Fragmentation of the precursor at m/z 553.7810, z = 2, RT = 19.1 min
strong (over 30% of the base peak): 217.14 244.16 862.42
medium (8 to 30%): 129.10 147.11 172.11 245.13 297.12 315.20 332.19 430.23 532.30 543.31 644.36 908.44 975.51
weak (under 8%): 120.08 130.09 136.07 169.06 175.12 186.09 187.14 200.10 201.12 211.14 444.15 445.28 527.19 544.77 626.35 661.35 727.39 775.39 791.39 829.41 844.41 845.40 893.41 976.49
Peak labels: y1 +K at 147.11, y3 +NA at 332.19, y4 +L at 445.28, y5 +S at 532.30, y6 +E at 661.35, y7 +N at 775.39, y8 +S at 862.42, y9 +I at 975.51, b2 +MI at 245.13, y1-18 at 129.10, y1-17 at 130.09, y2-17 at 201.12, y8-18 at 844.41, y8-17 at 845.40, a2 at 217.14, p-18^2 at 544.77, int NA at 186.09
Sequences that fit:
* MISNESLNAK | near certain, 99%
Molecular formula: C45H79N13O17S
Error: +3.3 ppm
Bond coverage: 8 of 9
From protein: Not3 domain-containing protein (ntl-3, G5EFX8)
Protein's organism: Caenorhabditis elegans

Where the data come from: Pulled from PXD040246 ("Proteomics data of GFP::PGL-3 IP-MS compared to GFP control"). Derived from Caenorhabditis elegans. Enzyme used for proteolysis: trypsin. Spectra from Orbitrap Exploris 480, fragmentation method HCD.